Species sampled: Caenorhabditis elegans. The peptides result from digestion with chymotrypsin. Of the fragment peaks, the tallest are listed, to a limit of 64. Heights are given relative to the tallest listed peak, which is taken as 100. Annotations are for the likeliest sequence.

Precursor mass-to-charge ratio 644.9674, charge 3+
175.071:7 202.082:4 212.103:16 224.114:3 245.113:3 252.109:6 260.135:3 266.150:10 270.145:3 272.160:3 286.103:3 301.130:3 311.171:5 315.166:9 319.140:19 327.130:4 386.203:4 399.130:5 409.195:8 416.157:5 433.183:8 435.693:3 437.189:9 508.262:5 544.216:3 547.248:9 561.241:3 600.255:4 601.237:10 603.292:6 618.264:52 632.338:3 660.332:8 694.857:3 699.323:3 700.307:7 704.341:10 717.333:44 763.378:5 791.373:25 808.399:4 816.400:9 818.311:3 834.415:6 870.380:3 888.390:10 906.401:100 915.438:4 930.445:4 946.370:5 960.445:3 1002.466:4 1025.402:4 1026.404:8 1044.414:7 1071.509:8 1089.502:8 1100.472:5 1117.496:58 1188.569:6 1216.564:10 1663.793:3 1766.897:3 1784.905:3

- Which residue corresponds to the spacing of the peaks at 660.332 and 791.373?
  The interval measures 131.041 and matches methionine (M), residue mass 131.040.

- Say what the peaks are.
  319.140 is y(2) | 433.183 is y(3) | 561.241 is y(4) | 618.264 is y(5) | 717.333 is y(6) | 816.400 is y(7) | 930.445 is y(8) | 547.248 is b(5) | 660.332 is b(6) | 791.373 is b(7) | 906.401 is b(8) | 1117.496 is b(10) | 1216.564 is b(11) | 301.130 is y(2)-H2O | 416.157 is y(3)-NH3 | 544.216 is y(4)-NH3 | 601.237 is y(5)-NH3 | 700.307 is y(6)-NH3 | 286.103 is b(3)-H2O | 888.390 is b(8)-H2O | 1100.472 is b(10)-NH3 | 175.071 is a(2) | 632.338 is a(6) | 763.378 is a(7) | 1089.502 is a(10) | 1188.569 is a(11) | 212.103 is internal-PN | 224.114 is internal-NH-CO | 252.109 is internal-NH | 311.171 is internal-PNV | 327.130 is internal-DPN | 437.189 is internal-GQNH

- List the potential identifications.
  {"DSTSRIMDPNVVGQNHY": 0.99}

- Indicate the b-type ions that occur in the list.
  b5, b6, b7, b8, b10 and b11.

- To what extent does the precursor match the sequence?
  The expected m/z is 644.9671, making the error +0.4 ppm.

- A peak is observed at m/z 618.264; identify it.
  The ion y(5) accounts for m/z 618.264: the last 5 residues (GQNHY), charge 1+.